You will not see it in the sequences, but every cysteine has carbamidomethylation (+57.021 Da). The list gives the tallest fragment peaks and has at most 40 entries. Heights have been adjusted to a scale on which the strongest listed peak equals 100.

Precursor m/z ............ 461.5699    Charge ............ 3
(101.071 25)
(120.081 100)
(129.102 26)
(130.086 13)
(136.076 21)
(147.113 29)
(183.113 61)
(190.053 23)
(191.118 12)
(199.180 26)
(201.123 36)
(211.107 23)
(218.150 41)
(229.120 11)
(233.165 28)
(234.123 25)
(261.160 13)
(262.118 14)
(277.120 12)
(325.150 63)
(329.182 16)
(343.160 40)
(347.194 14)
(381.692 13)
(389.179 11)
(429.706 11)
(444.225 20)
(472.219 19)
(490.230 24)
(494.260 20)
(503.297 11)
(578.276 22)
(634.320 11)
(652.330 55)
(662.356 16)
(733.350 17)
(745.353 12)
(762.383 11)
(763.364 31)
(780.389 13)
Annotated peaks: 147.113 y1; 218.150 y2; 347.194 y3; 494.260 y4; 652.330 y6; 780.389 y7; 229.120 b2; 343.160 b3; 490.230 b4; 129.102 y1-18; 130.086 y1-17; 329.182 y3-18; 578.276 y5-17; 634.320 y6-18; 762.383 y7-18; 763.364 y7-17; 381.692 y7-18(2+); 211.107 b2-18; 325.150 b3-18; 472.219 b4-18; 201.123 a2; 233.165 internal FL-28; 234.123 internal NF-28; 261.160 internal FL; 262.118 internal NF; 277.120 internal FE; 101.071 immonium Q; 120.081 immonium F
Best candidate: EVNFLQGTFEAK
Assignment confidence: 0.99
Other contenders: none found
Modified residues: none
Chemical formula: C63H95N15O20
Share of listed intensity explained: 76%
Cleavages seen: 9 of 11
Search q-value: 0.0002
Species: Psylliodes chrysocephalus
Neutral mass: 1381.688 Da

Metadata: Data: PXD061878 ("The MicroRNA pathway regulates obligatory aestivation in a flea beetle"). Sampled organism(s): Psylliodes chrysocephalus. Digestion was done with trypsin. How were the spectra acquired? On Q Exactive, using HCD.